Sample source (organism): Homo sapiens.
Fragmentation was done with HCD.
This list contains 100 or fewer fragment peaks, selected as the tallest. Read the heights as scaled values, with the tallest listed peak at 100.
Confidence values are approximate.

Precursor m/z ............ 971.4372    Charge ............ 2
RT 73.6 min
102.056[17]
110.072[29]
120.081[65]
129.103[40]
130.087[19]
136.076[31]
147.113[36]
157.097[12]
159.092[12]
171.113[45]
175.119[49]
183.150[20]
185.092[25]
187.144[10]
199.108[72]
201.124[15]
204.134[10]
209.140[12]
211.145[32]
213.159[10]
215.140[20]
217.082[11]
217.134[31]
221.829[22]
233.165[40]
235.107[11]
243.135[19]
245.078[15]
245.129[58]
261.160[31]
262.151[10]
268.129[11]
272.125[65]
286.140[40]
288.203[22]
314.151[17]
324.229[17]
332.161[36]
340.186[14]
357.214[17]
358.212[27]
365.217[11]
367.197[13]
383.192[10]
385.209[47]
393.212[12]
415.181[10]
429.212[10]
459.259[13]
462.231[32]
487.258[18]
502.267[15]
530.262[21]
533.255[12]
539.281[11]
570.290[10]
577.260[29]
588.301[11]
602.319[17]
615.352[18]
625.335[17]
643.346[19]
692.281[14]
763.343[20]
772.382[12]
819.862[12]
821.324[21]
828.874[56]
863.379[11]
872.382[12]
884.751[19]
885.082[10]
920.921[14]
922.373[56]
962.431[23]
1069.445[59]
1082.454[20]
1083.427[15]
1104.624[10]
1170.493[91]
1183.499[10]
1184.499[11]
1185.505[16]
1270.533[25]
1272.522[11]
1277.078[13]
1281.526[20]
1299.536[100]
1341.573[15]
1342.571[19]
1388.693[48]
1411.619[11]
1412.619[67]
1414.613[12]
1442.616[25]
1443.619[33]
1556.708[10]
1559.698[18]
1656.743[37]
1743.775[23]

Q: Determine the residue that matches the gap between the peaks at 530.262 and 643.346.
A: Spacing 113.084 -> leucine or isoleucine (L/I), residue mass 113.084.

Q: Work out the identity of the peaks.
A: 102.056 E immonium; 120.081 F immonium; 157.097 PS-CO internal; 171.113 a2; 175.119 y1; 185.092 PS internal; 199.108 b2; 215.140 IE-CO internal; 217.082 ED-CO internal; 217.134 PF-CO internal; 233.165 FI-CO internal; 243.135 IE internal; 245.078 ED internal; 245.129 PF internal; 261.160 FI internal; 262.151 y2; 268.129 b3-H2O; 286.140 b3; 314.151 SPF-H2O internal; 332.161 SPF internal; 358.212 PFI internal; 383.192 b4; 429.212 PSPF internal; 462.231 y4; 487.258 PFIE internal; 502.267 a5; 530.262 b5; 577.260 y5; 588.301 PFIET internal; 615.352 a6; 625.335 b6-H2O; 643.346 b6; 692.281 y6; 772.382 b7; 819.862 y14-H2O++; 821.324 y7; 828.874 y14++; 863.379 y15-H2O++; 872.382 y15++; 920.921 y16++; 922.373 y8; 962.431 prec-H2O++; 1069.445 y9; 1170.493 y10; 1281.526 y11-H2O; 1299.536 y11; 1412.619 y12; 1559.698 y13; 1656.743 y14; 1743.775 y15

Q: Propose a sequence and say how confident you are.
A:
* TPSPFIETFTEDDEASR 99%

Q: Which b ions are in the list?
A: b2, b3, b4, b5, b6 and b7.

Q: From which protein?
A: Glutamate--cysteine ligase catalytic subunit (GCLC, P48506), residues 213 to 229.

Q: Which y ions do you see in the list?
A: y1, y2, y4, y5, y6, y7, y8, y9, y10, y11, y12, y13, y14, y15 and y16.

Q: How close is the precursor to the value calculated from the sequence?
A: m/z (calc) = 971.4393; error = -2.1 ppm.